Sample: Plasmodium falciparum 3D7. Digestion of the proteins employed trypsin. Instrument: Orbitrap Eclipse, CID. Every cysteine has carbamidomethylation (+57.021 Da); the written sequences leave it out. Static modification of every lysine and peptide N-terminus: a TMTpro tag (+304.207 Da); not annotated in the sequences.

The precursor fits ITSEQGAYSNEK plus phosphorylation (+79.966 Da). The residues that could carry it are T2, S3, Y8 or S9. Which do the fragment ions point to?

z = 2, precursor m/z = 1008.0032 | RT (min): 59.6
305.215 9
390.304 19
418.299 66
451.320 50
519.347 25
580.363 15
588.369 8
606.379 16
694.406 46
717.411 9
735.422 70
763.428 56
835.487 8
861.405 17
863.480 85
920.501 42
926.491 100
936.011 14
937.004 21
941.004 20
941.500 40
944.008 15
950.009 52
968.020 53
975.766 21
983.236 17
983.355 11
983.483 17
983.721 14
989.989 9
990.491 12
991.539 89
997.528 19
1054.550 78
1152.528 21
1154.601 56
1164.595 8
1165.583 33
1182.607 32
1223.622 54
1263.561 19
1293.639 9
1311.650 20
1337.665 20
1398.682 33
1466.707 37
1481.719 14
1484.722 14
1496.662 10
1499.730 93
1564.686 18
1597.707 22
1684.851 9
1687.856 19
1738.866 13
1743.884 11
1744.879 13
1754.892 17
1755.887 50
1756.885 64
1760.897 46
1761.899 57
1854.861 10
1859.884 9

Take y4 at 861.405 and b8 at 1154.601: this evidence fits S9 and not Y8. The fragment evidence, b4 at 735.422, b5 at 863.480 and b7 at 991.539, agrees with S9 but not with S3. Ion(s) b4 at 735.422, b5 at 863.480 and b7 at 991.539: match for S9, no match for T2. The site is S9: ITSEQGAYS[+79.9663]NEK.

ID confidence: 0.99
Fragment annotation: 451.320 y1, 580.363 y2, 694.406 y3, 861.405 y4, 1152.528 y7, 1496.662 y10, 1597.707 y11, 418.299 b1, 519.347 b2, 606.379 b3, 735.422 b4, 863.480 b5, 920.501 b6, 991.539 b7, 1154.601 b8, 1564.686 b11, 763.428 y4-H3PO4, 926.491 y5-H3PO4, 997.528 y6-H3PO4, 1054.550 y7-H3PO4, 1182.607 y8-H3PO4, 1263.561 y8-NH3, 1311.650 y9-H3PO4, 1398.682 y10-H3PO4, 1499.730 y11-H3PO4, 588.369 b3-H2O, 717.411 b4-H2O, 1223.622 b9-H3PO4, 1337.665 b10-H3PO4, 1466.707 b11-H3PO4, 390.304 a1, 835.487 a5, 305.215 tag ion